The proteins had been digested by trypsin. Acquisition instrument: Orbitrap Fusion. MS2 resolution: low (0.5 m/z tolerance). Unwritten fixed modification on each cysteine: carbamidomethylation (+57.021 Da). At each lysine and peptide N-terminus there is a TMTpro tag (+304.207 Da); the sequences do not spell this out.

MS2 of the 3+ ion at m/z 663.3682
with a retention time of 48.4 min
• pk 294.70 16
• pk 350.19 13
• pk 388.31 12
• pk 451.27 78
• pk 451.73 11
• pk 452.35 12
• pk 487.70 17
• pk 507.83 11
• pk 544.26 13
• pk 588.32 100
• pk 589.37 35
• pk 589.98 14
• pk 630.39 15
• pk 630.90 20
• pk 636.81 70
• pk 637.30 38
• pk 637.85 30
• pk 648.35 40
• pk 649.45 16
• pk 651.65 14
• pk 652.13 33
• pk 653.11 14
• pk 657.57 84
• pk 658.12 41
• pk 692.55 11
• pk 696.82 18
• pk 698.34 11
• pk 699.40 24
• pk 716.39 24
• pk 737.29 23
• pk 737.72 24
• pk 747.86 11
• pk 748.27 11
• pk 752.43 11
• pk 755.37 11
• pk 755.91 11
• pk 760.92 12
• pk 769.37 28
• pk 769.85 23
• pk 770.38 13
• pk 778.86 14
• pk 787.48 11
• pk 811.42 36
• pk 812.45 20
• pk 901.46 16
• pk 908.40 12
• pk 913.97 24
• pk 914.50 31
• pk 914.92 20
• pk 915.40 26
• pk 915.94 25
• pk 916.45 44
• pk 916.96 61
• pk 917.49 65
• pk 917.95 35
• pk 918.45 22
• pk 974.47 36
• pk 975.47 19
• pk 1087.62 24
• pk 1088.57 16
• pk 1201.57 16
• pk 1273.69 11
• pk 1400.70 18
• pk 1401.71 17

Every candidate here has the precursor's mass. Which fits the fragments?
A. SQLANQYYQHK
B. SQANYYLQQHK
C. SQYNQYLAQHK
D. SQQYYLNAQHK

SQQYYLNAQHK, labeled D. A count of matched b and y ions gives 6 for A, 7 for B, 10 for C and 14 for D.

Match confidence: very strong, 99%
Peaks accounted for:
588.32 y2+
657.57 prec-H2O+++
451.27 y1+
636.81 b8++
648.35 b3+
974.47 b5+
811.42 b4+
699.40 y3-NH3+
716.39 y3+
1087.62 b6+
769.85 b10++
812.45 b4+ M+1
975.47 b5+ M+1
1400.70 b9+
1401.71 b9+ M+1
487.70 b5++
649.45 b3+ M+1
294.70 y2++
1088.57 b6+ M+1
901.46 y5+
1201.57 b7+
630.39 b3-H2O+
544.26 b6++
787.48 y4+
451.73 y5++
507.83 y6++